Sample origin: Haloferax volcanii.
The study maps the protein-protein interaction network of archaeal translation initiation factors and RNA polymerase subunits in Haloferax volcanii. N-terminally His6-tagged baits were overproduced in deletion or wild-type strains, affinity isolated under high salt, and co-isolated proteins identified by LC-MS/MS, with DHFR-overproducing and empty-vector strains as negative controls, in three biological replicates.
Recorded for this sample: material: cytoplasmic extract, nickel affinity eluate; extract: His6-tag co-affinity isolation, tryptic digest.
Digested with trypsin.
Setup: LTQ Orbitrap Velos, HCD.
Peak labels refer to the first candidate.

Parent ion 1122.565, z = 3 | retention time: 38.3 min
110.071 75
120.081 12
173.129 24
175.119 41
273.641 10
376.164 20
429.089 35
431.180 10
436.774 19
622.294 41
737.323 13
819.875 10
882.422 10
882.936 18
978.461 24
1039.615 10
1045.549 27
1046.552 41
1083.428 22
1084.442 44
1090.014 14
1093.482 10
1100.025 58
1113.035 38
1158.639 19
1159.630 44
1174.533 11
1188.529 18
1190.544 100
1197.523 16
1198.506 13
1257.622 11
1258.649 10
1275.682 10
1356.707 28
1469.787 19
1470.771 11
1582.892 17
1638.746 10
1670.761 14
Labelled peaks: 175.119 -> y1, 622.294 -> y5, 737.323 -> y6, 978.461 -> y8, 1093.482 -> y9, 1190.544 -> y10, 1670.761 -> y15, 431.180 -> b4, 1257.622 -> b11, 1356.707 -> b12, 1469.787 -> b13, 1582.892 -> b14, 1258.649 -> b23 2+, 376.164 -> y2-NH3, 173.129 -> a2, 110.071 -> imm H
Peptide call: SIDDISLIRDEVILIGATNHPDQLDSAAW[Dioxidation]R (40%)